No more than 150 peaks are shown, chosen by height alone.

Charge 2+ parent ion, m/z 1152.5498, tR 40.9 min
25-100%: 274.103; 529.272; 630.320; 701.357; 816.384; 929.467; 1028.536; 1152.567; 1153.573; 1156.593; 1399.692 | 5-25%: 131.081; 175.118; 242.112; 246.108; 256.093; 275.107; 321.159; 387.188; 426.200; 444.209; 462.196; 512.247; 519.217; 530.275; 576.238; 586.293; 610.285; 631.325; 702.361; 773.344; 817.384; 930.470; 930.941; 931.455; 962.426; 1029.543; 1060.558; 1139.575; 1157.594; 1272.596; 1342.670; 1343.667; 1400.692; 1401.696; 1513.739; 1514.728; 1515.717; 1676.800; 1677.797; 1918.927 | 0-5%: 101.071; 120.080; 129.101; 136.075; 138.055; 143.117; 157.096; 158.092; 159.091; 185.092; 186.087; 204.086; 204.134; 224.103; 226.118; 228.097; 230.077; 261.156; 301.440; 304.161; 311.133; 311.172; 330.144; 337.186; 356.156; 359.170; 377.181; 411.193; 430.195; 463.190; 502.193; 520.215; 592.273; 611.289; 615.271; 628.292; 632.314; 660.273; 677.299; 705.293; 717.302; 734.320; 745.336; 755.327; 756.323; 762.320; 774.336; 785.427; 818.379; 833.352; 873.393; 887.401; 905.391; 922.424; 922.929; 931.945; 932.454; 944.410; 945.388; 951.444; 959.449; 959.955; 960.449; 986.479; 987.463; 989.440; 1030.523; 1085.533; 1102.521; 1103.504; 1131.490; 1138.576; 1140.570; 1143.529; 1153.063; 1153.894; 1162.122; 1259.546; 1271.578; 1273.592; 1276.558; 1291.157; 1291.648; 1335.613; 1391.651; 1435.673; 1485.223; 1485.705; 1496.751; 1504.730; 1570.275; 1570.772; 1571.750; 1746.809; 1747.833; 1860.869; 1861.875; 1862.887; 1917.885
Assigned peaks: 175.118 (y1), 304.161 (y2), 529.272 (y4), 630.320 (y5), 701.357 (y6), 816.384 (y7), 929.467 (y8), 1028.536 (y9), 1156.593 (y10), 1342.670 (y11), 1399.692 (y12), 1513.739 (y13), 1676.800 (y14), 1860.869 (y16), 930.941 (y16^2+), 959.449 (y17^2+), 274.103 (b2), 387.188 (b3), 444.209 (b4), 628.292 (b6), 905.391 (b8), 962.426 (b9), 1276.558 (b11), 158.092 (y1-NH3), 512.247 (y4-NH3), 1138.576 (y10-H2O), 1139.575 (y10-NH3), 1746.809 (y15-NH3), 922.424 (y16-NH3^2+), 256.093 (b2-H2O), 426.200 (b4-H2O), 610.285 (b6-H2O), 773.344 (b7-H2O), 944.410 (b9-H2O), 945.388 (b9-NH3), 246.108 (a2), 157.096 (PS-CO internal), 185.092 (PS internal), 224.103 (GPS-H2O internal), 226.118 (PQ internal), 242.112 (GPS internal), 462.196 (PSYN internal), 519.217 (PSYNG internal), 101.071 (immonium Q), 136.075 (immonium Y), 159.091 (immonium W), 275.107 (b2 M+1), 530.275 (y4 M+1), 611.289 (b6-H2O M+1), 631.325 (y5 M+1), 702.361 (y6 M+1), 817.384 (y7 M+1), 922.929 (y16-NH3^2+ M+1), 930.470 (y8 M+1), 959.955 (y17^2+ M+1), 960.449 (y17^2+ M+2), 1029.543 (y9 M+1), 1140.570 (y10-NH3 M+1), 1157.594 (y10 M+1), 1343.667 (y11 M+1), 1400.692 (y12 M+1), 1401.696 (y12 M+2), 1677.797 (y14 M+1), 1861.875 (y16 M+1), 1862.887 (y16 M+2)
Candidates:
1. TD(cam)LGPSYNGWQVLDATPQER - about even
2. (cam)-TDLGPSYNGWQVLDATPQER - less likely
The site of the modification is ambiguous.
Measured neutral mass: 2303.085 Da

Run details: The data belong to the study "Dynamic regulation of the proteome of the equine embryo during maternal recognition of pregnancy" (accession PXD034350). The sample was obtained from Equus caballus. The protease here was trypsin. Which instrument and fragmentation? Q Exactive HF and HCD.